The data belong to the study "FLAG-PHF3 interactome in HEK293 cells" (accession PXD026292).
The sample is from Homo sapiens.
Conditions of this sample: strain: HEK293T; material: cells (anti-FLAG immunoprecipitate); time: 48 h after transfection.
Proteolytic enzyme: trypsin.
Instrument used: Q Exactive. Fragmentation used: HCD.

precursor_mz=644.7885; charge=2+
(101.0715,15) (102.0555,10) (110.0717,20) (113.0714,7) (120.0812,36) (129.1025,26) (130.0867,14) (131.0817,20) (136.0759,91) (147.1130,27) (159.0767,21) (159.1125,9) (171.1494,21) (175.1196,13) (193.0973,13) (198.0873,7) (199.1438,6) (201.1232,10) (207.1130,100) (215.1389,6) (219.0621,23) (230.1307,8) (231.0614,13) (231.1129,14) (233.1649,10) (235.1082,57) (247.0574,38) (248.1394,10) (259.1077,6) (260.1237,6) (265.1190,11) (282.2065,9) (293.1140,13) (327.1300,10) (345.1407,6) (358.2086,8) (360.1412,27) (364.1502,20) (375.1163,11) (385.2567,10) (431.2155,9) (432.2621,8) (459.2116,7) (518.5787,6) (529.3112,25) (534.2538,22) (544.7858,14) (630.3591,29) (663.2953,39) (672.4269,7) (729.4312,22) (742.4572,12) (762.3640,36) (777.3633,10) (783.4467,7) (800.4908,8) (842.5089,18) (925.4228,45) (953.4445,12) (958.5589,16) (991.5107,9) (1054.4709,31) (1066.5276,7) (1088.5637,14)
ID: AYEYVEC[Methylthio]PIR - firm, 99%
Theoretical neutral mass: 1287.5628 Da
Precursor mass error: -0.3 ppm
Species: Homo sapiens
Neutral mass: 1287.562 Da
Order taken from the database: A1-Y2, P8-I9
What each peak is: [(102.06, "immonium E"), (136.08, "immonium Y"), (175.12, "y1"), (207.11, "a2"), (235.11, "b2"), (360.14, "int C[Methylthio]PI"), (364.15, "b3"), (385.26, "y3"), (534.25, "y4"), (663.30, "y5"), (762.36, "y6"), (925.42, "y7"), (1054.47, "y8")]